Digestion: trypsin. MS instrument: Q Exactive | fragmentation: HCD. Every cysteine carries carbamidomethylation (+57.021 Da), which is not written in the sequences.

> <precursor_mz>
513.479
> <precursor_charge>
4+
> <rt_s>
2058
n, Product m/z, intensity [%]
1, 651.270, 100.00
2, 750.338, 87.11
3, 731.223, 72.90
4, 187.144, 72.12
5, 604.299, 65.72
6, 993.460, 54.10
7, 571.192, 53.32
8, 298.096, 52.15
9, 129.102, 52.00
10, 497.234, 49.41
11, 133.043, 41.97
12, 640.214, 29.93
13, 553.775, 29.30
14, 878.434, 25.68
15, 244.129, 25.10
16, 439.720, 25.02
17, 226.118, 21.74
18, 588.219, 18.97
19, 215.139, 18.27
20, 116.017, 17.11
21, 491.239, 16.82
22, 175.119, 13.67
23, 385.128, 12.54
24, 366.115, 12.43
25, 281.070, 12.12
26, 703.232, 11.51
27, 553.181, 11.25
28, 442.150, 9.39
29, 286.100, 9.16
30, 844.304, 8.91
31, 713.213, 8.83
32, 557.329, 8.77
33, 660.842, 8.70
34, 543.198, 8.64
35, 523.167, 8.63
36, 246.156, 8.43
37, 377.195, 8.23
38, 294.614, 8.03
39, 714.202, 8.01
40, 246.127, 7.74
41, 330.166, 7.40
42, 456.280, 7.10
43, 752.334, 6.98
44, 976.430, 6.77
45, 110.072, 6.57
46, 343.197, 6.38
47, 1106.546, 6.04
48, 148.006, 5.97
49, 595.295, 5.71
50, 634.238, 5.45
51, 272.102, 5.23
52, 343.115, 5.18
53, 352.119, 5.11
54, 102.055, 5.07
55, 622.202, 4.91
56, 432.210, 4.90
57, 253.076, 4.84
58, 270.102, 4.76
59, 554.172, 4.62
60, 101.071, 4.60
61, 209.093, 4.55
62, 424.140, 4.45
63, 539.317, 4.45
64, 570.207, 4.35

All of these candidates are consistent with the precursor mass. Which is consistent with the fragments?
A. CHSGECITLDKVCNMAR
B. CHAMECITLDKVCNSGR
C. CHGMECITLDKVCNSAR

Choice A (CHSGECITLDKVCNMAR).

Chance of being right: 0.99
Annotated peaks: 102.06 imm. E | 110.07 imm. H | 133.04 a1 | 175.12 y1 | 187.14 int(IT-28) | 215.14 int(IT) | 244.13 int(DK) | 246.16 y2 | 270.10 a2 | 286.10 b5^2 | 298.10 b2 | 330.17 int(TLD) | 343.20 int(DKV) | 366.12 b6^2 | 377.20 y3 | 385.13 b3 | 424.14 b4-18 | 439.72 y7^2 | 442.15 b4 | 456.28 int(LDKV) | 491.24 y4 | 497.23 y8^2 | 543.20 a5 | 553.18 b5-18 | 553.78 y9^2 | 571.19 b5 | 595.30 y10-18^2 | 604.30 y10^2 | 634.24 y5-17 | 651.27 y5 | 660.84 y11^2 | 703.23 a6 | 713.21 b6-18 | 731.22 b6 | 750.34 y6 | 844.30 b7 | 878.43 y7 | 976.43 y8-17 | 993.46 y8 | 1106.55 y9